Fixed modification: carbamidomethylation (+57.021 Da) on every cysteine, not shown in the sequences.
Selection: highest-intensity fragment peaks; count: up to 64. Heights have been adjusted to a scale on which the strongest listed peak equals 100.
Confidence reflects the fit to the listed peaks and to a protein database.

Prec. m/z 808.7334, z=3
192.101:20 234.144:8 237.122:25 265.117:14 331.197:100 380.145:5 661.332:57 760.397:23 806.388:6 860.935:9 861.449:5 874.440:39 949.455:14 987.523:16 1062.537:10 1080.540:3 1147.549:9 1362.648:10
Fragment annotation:
* 234.144 = y(2) +SK
* 331.197 = y(3) +P
* 661.332 = y(6) +GCI
* 760.397 = y(7) +V
* 874.440 = y(8) +N
* 987.523 = y(9) +L
* 1147.549 = y(10) +C
* 1362.648 = y(13) +GGT
* 1080.540 = y(21)²⁺
* 265.117 = b(2) +YT
* 380.145 = b(3) +D
* 949.455 = b(9)
* 1062.537 = b(10) +L
* 237.122 = a(2)
Possible sequences:
1) YTDAEGKLALGGTCLNVGCIPSK - 99%
Mods: only the fixed ones; Error: -1.7 ppm; Matched intensity: 89%; Cleavages seen: 11 of 22; Stretches of unproven order: Y1-T2, A4-A9, G11-T13, G18-I20, S22-K23

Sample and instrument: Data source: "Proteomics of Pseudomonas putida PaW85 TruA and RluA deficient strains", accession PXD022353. Sample species: Pseudomonas putida KT2440. Enzyme used for proteolysis: trypsin. Which instrument? LTQ Orbitrap XL.